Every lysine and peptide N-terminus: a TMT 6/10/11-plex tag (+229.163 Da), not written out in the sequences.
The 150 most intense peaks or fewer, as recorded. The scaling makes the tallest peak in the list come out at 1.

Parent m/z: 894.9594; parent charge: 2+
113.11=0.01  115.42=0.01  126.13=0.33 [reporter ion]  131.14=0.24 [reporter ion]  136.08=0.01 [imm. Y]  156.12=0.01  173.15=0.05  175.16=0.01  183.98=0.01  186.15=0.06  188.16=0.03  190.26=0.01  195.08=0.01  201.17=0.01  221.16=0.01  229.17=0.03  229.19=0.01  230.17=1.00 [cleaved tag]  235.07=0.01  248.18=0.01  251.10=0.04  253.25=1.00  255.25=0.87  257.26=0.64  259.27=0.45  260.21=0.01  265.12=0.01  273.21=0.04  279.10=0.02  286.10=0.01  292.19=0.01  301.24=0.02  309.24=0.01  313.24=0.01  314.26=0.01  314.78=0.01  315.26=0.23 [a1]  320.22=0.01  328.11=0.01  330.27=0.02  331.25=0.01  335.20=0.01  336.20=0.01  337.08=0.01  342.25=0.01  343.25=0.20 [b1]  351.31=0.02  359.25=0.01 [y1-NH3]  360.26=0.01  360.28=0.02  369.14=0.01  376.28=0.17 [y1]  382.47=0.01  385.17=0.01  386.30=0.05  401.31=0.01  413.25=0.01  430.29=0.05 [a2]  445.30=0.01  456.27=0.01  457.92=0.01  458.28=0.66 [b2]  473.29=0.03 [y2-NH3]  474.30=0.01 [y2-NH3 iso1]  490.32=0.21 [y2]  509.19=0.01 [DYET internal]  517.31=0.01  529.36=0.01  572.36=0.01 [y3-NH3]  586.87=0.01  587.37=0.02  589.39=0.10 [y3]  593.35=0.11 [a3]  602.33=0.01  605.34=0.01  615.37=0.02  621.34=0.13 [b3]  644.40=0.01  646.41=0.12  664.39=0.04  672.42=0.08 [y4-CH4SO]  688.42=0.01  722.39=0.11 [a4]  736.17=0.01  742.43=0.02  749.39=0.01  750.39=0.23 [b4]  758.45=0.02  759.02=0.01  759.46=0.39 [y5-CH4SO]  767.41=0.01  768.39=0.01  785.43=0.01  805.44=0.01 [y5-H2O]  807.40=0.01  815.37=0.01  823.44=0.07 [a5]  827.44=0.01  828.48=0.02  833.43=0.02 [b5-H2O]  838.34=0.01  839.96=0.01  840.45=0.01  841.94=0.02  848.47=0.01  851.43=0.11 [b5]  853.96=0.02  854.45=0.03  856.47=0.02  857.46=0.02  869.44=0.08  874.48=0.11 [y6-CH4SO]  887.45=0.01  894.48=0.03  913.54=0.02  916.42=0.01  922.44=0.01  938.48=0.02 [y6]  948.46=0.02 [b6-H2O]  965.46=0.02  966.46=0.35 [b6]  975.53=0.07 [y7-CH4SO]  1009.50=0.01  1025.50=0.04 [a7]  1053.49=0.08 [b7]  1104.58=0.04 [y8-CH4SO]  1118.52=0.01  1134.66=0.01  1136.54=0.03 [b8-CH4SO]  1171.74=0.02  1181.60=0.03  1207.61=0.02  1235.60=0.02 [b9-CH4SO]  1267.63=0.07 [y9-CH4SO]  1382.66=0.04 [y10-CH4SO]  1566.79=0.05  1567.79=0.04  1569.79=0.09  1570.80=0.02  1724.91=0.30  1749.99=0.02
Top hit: IDYETN[Deamidated]SM[Oxidation]VNK
Assignment confidence: very strong
Mods: deamidation on N6 and oxidation on M8 | Molecular formula: C71[13C]8H127N15[15N]2O27S | Theoretical neutral mass: 1787.9017 Da | Explained intensity: 52% | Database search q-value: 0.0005 | Source protein: Albumin-2 (P08688) | Residues: 144-154 | Protein's organism: Pisum sativum | Observed mass: 1787.904 Da | Order not fixed by the main ion series: none

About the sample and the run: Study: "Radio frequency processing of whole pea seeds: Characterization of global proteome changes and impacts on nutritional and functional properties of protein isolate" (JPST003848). Sample species: Lathyrus oleraceus subsp. oleraceus. Conditions of this sample: material: seed protein isolate. Proteolysis was carried out with trypsin. These spectra were measured on Q Exactive.